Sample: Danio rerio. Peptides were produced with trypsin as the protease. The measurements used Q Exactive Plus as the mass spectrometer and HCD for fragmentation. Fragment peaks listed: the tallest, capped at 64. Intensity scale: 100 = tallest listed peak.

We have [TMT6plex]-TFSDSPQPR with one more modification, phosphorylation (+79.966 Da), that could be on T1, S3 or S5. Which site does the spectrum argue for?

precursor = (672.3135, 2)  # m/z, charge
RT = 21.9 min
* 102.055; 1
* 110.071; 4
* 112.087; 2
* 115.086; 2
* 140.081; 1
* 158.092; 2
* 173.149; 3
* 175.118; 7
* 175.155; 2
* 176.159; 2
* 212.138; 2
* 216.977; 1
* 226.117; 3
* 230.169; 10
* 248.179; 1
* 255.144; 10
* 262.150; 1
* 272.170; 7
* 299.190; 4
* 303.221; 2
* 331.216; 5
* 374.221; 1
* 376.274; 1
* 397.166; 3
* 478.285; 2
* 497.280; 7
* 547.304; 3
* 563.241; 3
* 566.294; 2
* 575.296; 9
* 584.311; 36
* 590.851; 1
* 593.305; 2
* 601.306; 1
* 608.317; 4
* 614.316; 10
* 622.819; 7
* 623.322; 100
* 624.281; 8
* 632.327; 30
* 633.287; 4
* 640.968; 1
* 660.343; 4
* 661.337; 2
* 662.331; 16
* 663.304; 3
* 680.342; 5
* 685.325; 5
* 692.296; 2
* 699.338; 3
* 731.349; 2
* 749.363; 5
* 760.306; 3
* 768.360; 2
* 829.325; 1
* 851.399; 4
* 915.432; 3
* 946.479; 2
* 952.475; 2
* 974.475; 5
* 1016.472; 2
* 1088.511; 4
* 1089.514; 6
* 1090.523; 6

The site of modification is S3; the peptide is [TMT6plex]-TFS[Phospho]DSPQPR. Compatible with b1 at 331.216 and b2 at 478.285: S3. Not compatible: T1. The ions y5 at 584.311, y6 at 699.338 and b4 at 760.306 fit S3 and not S5.

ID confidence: almost certain
Identified fragments: precursor-H3PO4 2+ 623.322 | y5 584.311 | b4-H3PO4 662.331 | y2-NH3 255.144 | cleaved tag 230.169 | y2 272.170 | y4 497.280 | y1 175.118 | b7-H3PO4 974.475 | b5-H3PO4 749.363 | b1 331.216 | b3-H3PO4 547.304 | b4 760.306 | y8-H3PO4 915.432 | y6 699.338 | int PQ 226.117 | precursor-H2O 2+ 663.304 | y7-H3PO4 768.360 | R-NH3 immonium 112.087 | b2 478.285 | a1 303.221 | y1-NH3 158.092 | b5-H2O 829.325